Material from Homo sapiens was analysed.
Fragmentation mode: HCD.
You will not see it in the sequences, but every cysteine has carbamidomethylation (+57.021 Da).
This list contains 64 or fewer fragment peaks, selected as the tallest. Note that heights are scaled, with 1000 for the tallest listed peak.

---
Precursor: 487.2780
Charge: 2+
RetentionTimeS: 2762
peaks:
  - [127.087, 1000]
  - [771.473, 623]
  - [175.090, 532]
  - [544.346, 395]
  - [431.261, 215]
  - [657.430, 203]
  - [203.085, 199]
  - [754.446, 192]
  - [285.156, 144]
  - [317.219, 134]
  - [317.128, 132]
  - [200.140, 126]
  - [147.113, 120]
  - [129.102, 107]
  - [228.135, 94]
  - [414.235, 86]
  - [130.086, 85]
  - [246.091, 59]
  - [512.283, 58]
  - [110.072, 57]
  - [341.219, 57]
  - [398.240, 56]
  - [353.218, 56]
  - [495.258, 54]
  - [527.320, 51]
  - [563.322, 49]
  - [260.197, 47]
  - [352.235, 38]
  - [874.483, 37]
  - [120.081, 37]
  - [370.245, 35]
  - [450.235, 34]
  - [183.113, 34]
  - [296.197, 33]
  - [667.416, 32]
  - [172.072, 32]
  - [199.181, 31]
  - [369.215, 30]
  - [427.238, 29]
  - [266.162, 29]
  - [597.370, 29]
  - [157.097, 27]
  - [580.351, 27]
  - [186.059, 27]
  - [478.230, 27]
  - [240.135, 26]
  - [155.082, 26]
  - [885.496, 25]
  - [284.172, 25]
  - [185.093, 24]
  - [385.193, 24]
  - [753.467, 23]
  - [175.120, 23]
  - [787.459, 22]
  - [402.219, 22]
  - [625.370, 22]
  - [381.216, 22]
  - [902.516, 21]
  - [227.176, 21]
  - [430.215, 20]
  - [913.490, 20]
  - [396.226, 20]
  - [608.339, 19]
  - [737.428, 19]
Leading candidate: AMNLLNGIK 0.99
Mods: none
Chemical formula: C42H76N12O12S
Cleavages seen: 8 of 8
Protein: RNA-binding protein 7 (RBM7, Q9Y580)
Residues: 66-74
Species: Homo sapiens
Order not fixed by the main ion series: none
Labelled peaks: 129.102 = y1-H2O+, 130.086 = y1-NH3+, 147.113 = y1+, 172.072 = int(NG), 175.090 = a2+, 199.181 = int(LL-CO), 200.140 = int(NL-CO), 203.085 = b2+, 227.176 = int(LL), 228.135 = int(NL), 246.091 = int(MN), 260.197 = y2+, 285.156 = int(LNG), 317.128 = b3+, 317.219 = y3+, 341.219 = int(NLL), 398.240 = int(LLNG), 402.219 = a4+, 414.235 = y4-NH3+, 430.215 = b4+, 431.261 = y4+, 527.320 = y5-NH3+, 544.346 = y5+, 657.430 = y6+, 754.446 = y7-NH3+, 771.473 = y7+, 902.516 = y8+